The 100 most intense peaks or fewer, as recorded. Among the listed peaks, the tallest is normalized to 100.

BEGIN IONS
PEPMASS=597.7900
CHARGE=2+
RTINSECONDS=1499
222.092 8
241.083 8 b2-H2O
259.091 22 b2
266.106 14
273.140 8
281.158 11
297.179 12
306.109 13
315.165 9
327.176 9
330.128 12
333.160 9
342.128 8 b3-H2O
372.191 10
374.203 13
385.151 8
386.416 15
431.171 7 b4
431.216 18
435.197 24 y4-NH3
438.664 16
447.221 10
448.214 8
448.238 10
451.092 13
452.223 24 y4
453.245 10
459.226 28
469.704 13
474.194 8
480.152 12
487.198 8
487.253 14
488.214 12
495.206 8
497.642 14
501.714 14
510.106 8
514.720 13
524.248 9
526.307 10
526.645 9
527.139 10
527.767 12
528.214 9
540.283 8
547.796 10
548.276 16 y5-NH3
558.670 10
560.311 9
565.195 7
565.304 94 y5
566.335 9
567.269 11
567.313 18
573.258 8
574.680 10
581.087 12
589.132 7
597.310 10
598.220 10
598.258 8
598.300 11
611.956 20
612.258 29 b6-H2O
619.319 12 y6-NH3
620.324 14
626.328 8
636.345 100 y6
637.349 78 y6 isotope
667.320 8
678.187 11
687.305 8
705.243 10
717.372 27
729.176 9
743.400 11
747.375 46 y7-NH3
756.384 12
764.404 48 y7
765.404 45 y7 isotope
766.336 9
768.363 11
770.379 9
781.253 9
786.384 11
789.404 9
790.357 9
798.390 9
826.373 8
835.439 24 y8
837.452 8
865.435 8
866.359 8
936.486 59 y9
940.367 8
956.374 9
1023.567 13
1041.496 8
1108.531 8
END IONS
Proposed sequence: EETAQALYGGR
Match confidence: 0.99
Runners-up: -
Modified residues: none; Formula: C50H79N15O19; Precursor error: -1.9 ppm; Stretches of unproven order: Y8-R11

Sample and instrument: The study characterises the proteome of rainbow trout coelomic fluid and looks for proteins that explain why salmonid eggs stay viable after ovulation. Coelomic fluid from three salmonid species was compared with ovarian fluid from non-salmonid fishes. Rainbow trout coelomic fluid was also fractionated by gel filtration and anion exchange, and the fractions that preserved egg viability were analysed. Peptides were generated by digestion with trypsin. MS used: timsTOF Pro.